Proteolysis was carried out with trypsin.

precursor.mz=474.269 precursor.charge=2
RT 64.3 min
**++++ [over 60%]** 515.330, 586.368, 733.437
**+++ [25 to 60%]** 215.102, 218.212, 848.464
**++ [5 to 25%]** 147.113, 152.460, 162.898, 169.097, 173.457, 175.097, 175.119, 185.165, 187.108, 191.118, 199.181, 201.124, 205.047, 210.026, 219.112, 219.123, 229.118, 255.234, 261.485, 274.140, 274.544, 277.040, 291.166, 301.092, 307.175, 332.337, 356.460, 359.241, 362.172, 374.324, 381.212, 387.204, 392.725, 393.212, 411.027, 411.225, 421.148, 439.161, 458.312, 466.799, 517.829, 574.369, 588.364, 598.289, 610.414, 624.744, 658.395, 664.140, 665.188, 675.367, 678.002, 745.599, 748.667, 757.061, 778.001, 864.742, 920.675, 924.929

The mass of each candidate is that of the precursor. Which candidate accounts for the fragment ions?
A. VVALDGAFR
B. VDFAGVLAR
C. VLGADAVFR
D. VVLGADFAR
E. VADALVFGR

B fits best. Matches (b and y ions) = 2 for A, 9 for B, 2 for C, 2 for D and 2 for E.

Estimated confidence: near certain
What each peak is:
175.12: y1+
359.24: y3+
458.31: y4+
515.33: y5+
586.37: y6+
733.44: y7+
848.46: y8+
215.10: b2+
362.17: b3+
187.11: a2+
191.12: internal FA-CO
219.11: internal FA